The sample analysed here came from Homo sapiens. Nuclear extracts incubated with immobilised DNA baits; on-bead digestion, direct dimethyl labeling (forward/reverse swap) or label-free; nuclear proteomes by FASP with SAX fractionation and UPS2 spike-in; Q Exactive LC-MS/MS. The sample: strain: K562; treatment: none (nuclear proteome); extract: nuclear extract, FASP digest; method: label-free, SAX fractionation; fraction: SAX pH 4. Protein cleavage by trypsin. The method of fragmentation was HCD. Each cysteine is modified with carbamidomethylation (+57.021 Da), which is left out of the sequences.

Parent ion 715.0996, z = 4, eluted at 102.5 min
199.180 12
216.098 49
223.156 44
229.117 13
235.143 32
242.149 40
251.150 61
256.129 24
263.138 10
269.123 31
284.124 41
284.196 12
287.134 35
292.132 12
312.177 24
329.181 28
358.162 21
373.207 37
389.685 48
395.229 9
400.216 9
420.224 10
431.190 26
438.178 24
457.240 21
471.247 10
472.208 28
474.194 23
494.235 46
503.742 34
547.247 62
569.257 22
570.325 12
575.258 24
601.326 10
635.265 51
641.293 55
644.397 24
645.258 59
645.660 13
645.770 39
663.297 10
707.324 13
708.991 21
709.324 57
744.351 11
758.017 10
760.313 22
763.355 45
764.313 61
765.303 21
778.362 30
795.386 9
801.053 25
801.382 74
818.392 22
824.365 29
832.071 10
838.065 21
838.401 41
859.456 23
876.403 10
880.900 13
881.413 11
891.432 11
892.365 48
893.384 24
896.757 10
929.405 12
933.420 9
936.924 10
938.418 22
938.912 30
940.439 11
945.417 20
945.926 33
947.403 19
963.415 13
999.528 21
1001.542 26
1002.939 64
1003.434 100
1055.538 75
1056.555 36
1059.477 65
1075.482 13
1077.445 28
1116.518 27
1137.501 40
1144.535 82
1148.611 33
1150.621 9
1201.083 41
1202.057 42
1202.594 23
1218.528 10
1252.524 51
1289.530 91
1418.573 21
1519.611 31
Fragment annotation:
b3: 242.149
int. ASQ-18: 269.123
int. LGL: 284.196
int. ASQ: 287.134
y2: 312.177
b4: 329.181
int. LDE: 358.162
int. ASQL: 400.216
y6-17^2: 438.178
b5: 457.240
int. LLDE: 471.247
y3: 472.208
b6: 570.325
y4: 635.265
y18^3: 744.351
y12^2: 760.313
y19^3: 763.355
y5: 764.313
y20^3: 801.053
y13^2: 824.365
y14^2: 880.900
y6: 892.365
y15-17^2: 936.924
y15^2: 945.417
y15^2+i: 945.926
y7: 963.415
y16^2: 1002.939
y16^2+i: 1003.434
y17^2: 1059.477
y8: 1077.445
y19^2: 1144.535
y20^2: 1201.083
y10: 1289.530
y11: 1418.573
y12: 1519.611
Proposed peptide: AVASQLGLLDEIKTEPDNAQEYCHR, very strong, 99%
Chemical formula: C121H193N35O43S; Monoisotopic mass: 2856.3712 Da; Error: -0.7 ppm; Bonds covered: 20 of 24; From protein: Zinc finger MYM-type protein 1 (ZMYM1, Q5SVZ6); Residues: 13-37; Protein's organism: Homo sapiens; Observed mass: 2856.369 Da; Stretches of unproven order: A1-A3, P16-D17, H24-R25